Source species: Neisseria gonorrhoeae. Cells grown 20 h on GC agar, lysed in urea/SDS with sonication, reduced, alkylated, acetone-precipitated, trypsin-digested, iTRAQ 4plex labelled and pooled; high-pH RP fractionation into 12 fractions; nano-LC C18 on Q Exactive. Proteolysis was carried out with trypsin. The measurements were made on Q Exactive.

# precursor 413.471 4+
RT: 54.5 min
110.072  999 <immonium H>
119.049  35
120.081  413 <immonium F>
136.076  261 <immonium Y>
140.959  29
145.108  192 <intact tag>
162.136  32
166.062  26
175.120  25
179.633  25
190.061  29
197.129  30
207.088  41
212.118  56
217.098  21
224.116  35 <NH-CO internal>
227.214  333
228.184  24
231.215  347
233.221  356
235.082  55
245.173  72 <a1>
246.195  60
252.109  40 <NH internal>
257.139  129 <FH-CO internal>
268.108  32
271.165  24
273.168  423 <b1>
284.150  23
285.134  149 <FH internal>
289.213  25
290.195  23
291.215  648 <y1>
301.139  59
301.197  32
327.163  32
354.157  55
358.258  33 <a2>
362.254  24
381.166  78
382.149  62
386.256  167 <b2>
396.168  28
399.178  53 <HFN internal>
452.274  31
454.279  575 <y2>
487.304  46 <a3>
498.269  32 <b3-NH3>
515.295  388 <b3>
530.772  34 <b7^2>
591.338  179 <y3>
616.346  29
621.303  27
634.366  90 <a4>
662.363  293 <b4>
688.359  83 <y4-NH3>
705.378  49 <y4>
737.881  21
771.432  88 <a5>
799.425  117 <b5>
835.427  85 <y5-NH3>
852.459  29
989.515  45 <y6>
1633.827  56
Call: [iTRAQ4plex]-QIEFHFNHYK[iTRAQ4plex] (prob. 99%)
Backbone bonds with an ion: 9 of 9
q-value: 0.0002